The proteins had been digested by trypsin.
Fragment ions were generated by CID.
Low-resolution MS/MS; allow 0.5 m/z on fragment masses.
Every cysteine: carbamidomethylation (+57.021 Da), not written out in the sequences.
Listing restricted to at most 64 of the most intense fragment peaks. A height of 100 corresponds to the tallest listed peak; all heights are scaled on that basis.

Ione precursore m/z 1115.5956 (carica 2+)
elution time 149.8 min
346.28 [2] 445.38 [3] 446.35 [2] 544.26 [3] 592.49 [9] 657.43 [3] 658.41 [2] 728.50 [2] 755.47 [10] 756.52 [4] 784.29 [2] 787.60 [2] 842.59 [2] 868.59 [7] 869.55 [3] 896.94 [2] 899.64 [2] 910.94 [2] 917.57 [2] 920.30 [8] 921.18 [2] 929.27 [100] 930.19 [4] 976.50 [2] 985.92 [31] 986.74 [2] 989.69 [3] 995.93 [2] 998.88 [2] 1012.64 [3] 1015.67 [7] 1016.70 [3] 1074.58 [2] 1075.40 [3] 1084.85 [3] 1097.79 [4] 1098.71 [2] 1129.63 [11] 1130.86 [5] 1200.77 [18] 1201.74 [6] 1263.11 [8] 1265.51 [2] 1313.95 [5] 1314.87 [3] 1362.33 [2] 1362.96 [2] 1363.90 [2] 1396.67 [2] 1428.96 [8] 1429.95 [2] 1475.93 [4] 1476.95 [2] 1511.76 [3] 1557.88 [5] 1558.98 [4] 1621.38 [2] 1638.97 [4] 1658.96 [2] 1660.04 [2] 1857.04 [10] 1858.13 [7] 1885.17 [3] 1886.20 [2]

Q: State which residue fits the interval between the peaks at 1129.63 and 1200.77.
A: The gap amounts to 71.14; the matching residue is alanine (A) at residue mass 71.04.

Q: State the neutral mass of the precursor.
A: 2229.177 Da, where the mass equals 2 times (m/z − 1.00728).

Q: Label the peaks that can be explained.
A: y3 +AQK = 346.28, y4 +V = 445.38, y5 +F = 592.49, y6 +Y = 755.47, y7 +L = 868.59, y8 +F = 1015.67, y9 +N = 1129.63, y10 +A = 1200.77, y11 +L = 1313.95, y11++ = 657.43, y12 +D = 1428.96, y13 +E = 1557.88, y14 +T = 1658.96, y16 +PT = 1857.04, y16++ = 929.27, y17++ +L = 985.92, b8 = 917.57, b12 = 1362.96, b13 +L = 1475.93, b14 +Y = 1638.97, b16 +FV = 1885.17, y16-H2O++ = 920.30, b8-H2O = 899.64, b9-H2O = 1012.64, y6 13C = 756.52, y7 13C = 869.55, y8 13C = 1016.70, y10 13C = 1201.74, y11 13C = 1314.87, b12 13C = 1363.90, y12 13C = 1429.95, b13 13C = 1476.95, y13 13C = 1558.98, y14 13C = 1660.04, y16 13C = 1858.13, b16 13C = 1886.20

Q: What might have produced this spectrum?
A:
- FLLPTTEDLANFLYFVAQK (confidence 99%)

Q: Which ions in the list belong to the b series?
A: b8, b12, b13, b14 and b16.

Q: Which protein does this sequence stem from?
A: Bleomycin resistance protein (NWMN_2420, A0A0H3KF41), residues 78 to 96.